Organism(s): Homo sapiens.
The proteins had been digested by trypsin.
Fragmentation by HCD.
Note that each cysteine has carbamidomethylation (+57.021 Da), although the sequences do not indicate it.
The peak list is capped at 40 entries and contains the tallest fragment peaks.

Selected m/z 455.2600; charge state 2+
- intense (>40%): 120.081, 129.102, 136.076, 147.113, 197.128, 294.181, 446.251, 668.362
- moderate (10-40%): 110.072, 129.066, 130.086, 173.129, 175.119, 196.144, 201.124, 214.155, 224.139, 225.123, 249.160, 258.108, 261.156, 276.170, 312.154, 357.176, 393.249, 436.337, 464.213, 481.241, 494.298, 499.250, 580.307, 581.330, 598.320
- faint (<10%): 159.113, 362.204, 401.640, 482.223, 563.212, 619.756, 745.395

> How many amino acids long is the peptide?
The peptide is 8 residues long.

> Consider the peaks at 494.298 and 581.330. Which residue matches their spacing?
The gap amounts to 87.032; the matching residue is serine (S) at residue mass 87.032.

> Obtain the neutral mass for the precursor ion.
Using (m/z − 1.00728) × 2, the mass is 908.505 Da.

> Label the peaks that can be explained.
{"y1+ +K": 147.113, "y2+ +F": 294.181, "y3+ +V": 393.249, "y4+ +T": 494.298, "y5+ +S": 581.330, "y6+ +S": 668.362, "y1-H2O+": 129.102, "y1-NH3+": 130.086, "y2-H2O+": 276.170, "b2-H2O+": 224.139, "b2-NH3+": 225.123, "b3-NH3+": 312.154, "b5-H2O+": 499.250, "b6-H2O+": 598.320, "b7-H2O+": 745.395, "a2+": 214.155, "parent-H2O++": 446.251, "int. LS-CO": 173.129, "int. LS": 201.124, "Imm-F": 120.081}

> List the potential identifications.
QLSSTVFK
Est. probability: 90%